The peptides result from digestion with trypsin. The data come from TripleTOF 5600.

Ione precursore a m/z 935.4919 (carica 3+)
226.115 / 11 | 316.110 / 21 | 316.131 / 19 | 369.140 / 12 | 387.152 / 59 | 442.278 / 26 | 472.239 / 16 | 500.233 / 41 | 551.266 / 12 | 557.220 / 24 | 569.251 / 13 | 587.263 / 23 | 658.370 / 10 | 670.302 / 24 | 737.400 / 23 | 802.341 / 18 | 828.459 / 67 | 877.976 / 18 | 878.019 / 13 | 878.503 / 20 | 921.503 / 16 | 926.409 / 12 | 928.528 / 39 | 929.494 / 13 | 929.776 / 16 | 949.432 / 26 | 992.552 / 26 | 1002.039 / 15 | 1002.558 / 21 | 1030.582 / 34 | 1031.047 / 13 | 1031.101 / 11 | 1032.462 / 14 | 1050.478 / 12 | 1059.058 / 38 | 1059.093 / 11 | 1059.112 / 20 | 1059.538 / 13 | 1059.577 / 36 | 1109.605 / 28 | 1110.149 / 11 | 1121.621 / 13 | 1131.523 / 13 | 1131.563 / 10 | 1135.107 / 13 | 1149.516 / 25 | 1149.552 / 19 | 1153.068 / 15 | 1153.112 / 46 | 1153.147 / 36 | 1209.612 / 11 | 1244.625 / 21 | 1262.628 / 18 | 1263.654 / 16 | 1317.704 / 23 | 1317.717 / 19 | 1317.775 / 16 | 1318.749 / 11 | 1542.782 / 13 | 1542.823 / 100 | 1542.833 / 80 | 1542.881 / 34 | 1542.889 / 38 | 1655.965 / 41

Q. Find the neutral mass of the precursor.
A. It is 2803.454 Da, since (m/z − 1.00728) × 3 gives that value.

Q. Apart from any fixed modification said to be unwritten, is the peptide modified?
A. No, nothing to report.

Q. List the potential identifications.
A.
  ADEAISTGGFTVLPQPVEAALGTHPAVR | 0.99

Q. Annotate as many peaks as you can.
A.
b3: 316.110
b4-H2O: 369.140
b4: 387.152
y4: 442.278
a5: 472.239
b5: 500.233
b6-H2O: 569.251
b6: 587.263
b7-H2O: 670.302
y7: 737.400
y16 2+: 828.459
y18 2+: 928.528
precursor-H2O 3+: 929.494
b10: 949.432
y10: 992.552
y19 2+: 1002.039
y20 2+: 1030.582
b11-H2O: 1032.462
b11: 1050.478
y21 2+: 1059.093
y22 2+: 1109.605
y11: 1121.621
b12-H2O: 1131.523
b12: 1149.552
y23 2+: 1153.112
b13-H2O: 1244.625
b13: 1262.628
y13: 1317.717
y15: 1542.833

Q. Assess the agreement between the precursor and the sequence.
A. Computed m/z 935.4908, giving +1.2 ppm error.